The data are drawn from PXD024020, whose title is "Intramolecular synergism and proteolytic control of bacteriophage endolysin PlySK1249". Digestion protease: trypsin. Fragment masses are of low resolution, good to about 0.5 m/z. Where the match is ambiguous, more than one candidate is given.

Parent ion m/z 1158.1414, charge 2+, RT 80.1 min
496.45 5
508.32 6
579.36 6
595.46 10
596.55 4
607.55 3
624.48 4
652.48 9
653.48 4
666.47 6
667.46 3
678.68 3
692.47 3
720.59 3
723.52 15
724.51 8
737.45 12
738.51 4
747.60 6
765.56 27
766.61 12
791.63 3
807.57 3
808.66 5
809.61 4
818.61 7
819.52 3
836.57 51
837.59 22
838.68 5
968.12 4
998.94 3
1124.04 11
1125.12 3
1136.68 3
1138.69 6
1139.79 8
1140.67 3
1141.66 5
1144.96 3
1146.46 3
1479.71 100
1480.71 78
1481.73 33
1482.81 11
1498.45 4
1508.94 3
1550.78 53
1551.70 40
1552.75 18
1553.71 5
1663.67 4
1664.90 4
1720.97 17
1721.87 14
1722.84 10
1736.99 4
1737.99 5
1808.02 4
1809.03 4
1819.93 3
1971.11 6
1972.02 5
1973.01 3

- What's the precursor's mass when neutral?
  In daltons, 2314.268, from (m/z − 1.00728) × 2.

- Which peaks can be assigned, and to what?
  508.32 → y4
579.36 → y5 +A
692.47 → y6 +I
807.57 → y7 +D
1138.69 → y10 +TTE
1479.71 → y13 +PED
1550.78 → y14 +A
1720.97 → y16 +GI
1819.93 → y17 +V
496.45 → b5
595.46 → b6 +V
652.48 → b7 +G
765.56 → b8 +I
836.57 → b9 +A
1508.94 → b15
1736.99 → b17 +DI
1808.02 → b18 +A
1971.11 → b19 +Y
747.60 → b8-H2O
818.61 → b9-H2O
624.48 → a7
737.45 → a8
808.66 → a9
596.55 → b6 isotope
653.48 → b7 isotope
766.61 → b8 isotope
819.52 → b9-H2O isotope
837.59 → b9 isotope
1480.71 → y13 isotope
1551.70 → y14 isotope
1721.87 → y16 isotope
1737.99 → b17 isotope
1809.03 → b18 isotope
1972.02 → b19 isotope

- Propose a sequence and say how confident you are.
  1. GLVLLVGIAPEDTTEDIAYAVR (90%)

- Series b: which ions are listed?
  b5, b6, b7, b8, b9, b15, b17, b18 and b19.